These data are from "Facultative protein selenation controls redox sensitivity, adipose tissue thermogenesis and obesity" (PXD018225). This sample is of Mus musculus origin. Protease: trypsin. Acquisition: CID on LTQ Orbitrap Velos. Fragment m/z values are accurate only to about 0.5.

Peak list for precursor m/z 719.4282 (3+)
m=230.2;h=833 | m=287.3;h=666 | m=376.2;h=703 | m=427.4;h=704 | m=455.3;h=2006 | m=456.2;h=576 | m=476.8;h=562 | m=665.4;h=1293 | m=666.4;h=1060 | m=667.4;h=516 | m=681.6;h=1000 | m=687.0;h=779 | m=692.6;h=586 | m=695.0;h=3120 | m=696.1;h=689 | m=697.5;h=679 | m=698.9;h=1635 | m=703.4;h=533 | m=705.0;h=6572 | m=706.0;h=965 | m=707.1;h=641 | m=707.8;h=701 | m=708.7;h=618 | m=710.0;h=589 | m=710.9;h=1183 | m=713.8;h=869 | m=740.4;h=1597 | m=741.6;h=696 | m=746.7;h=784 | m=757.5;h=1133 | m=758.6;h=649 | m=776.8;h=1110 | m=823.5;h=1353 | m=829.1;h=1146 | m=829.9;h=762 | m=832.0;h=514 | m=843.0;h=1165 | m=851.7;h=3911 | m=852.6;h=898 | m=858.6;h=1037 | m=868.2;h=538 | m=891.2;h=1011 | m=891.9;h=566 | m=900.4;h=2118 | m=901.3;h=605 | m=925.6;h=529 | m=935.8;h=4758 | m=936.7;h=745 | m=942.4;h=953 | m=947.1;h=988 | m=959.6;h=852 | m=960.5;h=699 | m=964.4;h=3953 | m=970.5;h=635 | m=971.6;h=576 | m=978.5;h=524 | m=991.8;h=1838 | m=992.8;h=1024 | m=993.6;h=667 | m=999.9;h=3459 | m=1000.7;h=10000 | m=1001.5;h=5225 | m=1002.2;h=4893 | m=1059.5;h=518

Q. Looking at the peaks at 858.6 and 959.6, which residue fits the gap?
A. Difference 101.0, in line with threonine (T) (residue mass 101.0).

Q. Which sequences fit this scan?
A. [TMT6plex]-GPAPLGTFQVTTPQRK[TMT6plex]
Certainty: 0.99

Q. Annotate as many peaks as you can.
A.
  287.3 b1
  376.2 y1
  455.3 b3
  456.2 b3 iso1
  476.8 b8-H2O++
  665.4 b5
  713.8 prec-H2O+++
  757.5 y4
  758.6 y4 iso1
  823.5 b7
  851.7 y13++
  858.6 y5
  891.2 b15++
  935.8 y15++
  959.6 y6
  970.5 b8

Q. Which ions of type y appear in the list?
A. y1, y4, y5, y6, y13 and y15.

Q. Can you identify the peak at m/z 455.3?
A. m/z 455.3 = b3; the first 3 residues (GPA), charge 1+.

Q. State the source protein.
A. Delta(14)-sterol reductase LBR (Lbr, Q3U9G9), residues 201 to 216.